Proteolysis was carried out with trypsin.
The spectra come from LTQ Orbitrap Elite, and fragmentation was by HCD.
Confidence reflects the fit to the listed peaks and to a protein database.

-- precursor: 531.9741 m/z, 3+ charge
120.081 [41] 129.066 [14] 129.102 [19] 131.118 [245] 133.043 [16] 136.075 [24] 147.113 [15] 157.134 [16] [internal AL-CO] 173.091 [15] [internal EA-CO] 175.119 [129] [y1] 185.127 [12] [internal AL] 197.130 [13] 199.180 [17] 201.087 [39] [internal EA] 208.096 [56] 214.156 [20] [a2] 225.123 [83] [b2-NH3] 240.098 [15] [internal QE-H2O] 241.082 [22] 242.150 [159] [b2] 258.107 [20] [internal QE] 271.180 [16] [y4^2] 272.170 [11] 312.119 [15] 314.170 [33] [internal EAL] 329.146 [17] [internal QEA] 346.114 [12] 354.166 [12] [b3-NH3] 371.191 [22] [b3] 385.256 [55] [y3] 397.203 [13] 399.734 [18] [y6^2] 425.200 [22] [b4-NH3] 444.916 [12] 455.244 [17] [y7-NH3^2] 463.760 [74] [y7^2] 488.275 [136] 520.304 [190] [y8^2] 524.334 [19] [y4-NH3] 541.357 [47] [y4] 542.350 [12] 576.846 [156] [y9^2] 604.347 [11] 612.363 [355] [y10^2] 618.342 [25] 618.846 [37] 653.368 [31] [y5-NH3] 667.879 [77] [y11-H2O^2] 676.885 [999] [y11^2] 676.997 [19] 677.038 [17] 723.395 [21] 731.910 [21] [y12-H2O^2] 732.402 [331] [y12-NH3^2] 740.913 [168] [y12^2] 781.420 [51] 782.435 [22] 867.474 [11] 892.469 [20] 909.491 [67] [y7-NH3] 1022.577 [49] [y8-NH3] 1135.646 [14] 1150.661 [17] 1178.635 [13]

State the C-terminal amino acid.
That is arginine (R).

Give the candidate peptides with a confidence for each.
1. LQEALLQQERPIR [confident]

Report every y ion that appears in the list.
y1, y3, y4, y6, y7, y8, y9, y10, y11 and y12.

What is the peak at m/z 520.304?
The peak at m/z 520.304 is assigned to y8^2, which represents the last 8 residues (LQQERPIR), charge 2+.